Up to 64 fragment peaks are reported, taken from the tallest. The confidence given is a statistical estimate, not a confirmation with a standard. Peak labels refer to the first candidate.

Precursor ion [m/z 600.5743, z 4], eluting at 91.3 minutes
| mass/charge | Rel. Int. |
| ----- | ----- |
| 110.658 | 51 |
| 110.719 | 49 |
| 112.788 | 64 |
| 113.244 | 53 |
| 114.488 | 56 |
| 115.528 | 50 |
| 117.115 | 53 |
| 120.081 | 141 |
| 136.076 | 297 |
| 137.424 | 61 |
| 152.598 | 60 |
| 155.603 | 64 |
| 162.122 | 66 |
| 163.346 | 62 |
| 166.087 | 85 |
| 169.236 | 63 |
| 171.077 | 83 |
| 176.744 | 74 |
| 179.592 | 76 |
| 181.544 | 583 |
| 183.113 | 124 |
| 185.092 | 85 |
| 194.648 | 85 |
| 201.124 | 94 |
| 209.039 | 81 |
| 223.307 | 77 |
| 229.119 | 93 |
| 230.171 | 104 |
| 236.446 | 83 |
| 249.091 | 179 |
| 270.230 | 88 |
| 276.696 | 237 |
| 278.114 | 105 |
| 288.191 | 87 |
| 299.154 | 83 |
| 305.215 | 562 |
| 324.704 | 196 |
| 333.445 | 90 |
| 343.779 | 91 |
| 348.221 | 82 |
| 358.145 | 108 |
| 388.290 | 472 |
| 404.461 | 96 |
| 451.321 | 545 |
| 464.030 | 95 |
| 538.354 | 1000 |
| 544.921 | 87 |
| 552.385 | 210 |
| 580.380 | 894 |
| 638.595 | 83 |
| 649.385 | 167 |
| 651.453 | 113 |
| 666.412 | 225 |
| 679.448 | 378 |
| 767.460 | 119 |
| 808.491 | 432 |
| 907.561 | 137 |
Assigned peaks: {"120.081": "imm F", "136.076": "imm Y", "201.124": "VE-CO internal", "229.119": "VE internal", "249.091": "M(+15.99)T internal", "278.114": "YN internal", "305.215": "whole tag", "324.704": "y3-H2O++", "451.321": "y1+", "538.354": "y2+", "552.385": "a2+", "580.380": "b2+", "649.385": "y3-NH3+", "651.453": "a3+", "666.412": "y3+", "679.448": "b3+", "767.460": "y4+", "808.491": "b4+", "907.561": "b5+"}
First choice: K(+304.21)FVEVM(+15.99)TEYNATQSK(+304.21)
Assignment confidence: 98%
Runners-up: none in contention
PTMs: a TMTpro tag on K1, oxidation on M6 and a TMTpro tag on K15
Calculated mass: 2398.2699 Da
Error: -0.8 ppm
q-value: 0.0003
Organism: Mus musculus
Observed mass: 2398.268 Da
Order not fixed by the main ion series: K1-F2, M6-A11

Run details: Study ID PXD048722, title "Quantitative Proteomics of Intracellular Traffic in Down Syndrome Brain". Organism: Mus musculus. Sample details: strain: Ts65Dn x B6C3F1 offspring; material: cerebral cortex synaptic fraction; extract: Triton-insoluble synaptic fraction. enzyme=trypsin. Note that the instrument was Orbitrap Fusion.